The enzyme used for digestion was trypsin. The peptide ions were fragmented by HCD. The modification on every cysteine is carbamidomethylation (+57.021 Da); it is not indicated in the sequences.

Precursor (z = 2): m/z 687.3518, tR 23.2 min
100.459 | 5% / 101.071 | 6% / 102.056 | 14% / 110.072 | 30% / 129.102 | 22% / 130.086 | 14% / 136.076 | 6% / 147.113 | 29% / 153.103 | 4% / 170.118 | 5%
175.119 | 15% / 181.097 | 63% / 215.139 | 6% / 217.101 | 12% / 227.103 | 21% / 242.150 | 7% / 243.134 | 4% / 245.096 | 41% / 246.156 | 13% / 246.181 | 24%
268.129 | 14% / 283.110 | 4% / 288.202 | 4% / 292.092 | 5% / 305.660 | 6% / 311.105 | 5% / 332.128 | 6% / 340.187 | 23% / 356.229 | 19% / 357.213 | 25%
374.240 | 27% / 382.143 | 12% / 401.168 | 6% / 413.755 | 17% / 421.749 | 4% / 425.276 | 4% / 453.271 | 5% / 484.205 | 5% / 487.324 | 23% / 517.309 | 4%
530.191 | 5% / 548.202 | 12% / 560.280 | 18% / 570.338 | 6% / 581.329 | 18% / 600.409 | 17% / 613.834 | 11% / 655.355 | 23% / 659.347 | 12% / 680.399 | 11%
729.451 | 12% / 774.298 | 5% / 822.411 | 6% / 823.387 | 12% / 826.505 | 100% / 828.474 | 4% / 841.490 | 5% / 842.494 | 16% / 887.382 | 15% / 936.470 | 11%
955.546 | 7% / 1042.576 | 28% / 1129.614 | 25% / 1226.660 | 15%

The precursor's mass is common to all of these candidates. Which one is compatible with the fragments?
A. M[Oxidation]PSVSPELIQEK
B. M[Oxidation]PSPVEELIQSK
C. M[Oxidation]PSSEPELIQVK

C
Matched ions (b and y): 7 for A, 7 for B and 18 for C.

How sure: confident
Explained peaks: y7 (826.51); b2-64 (181.10); b2 (245.10); y1 (147.11); y9 (1042.58); y3 (374.24); y10 (1129.61); y3-17 (357.21); y2 (246.18); y4 (487.32); internal-PEL (340.19); precursor-64^2+ (655.36); y1-18 (129.10); internal-EP (227.10); y3-18 (356.23); internal-PELIQ (581.33); y5 (600.41); y7^2+ (413.76); y11 (1226.66); b8 (887.38); y1-17 (130.09); imm(E) (102.06); b3-64 (268.13); b5 (548.20); b8-64 (823.39); y6 (729.45); a2 (217.10); b9-64 (936.47); internal-PELIQV (680.40); y11^2+ (613.83); internal-IQ (242.15); y8 (955.55); internal-PSSE (401.17); internal-EL-28 (215.14); b3 (332.13); imm(Q) (101.07); b5-64 (484.21); internal-PELI (453.27); b5-18 (530.19); b7 (774.30); internal-EL (243.13)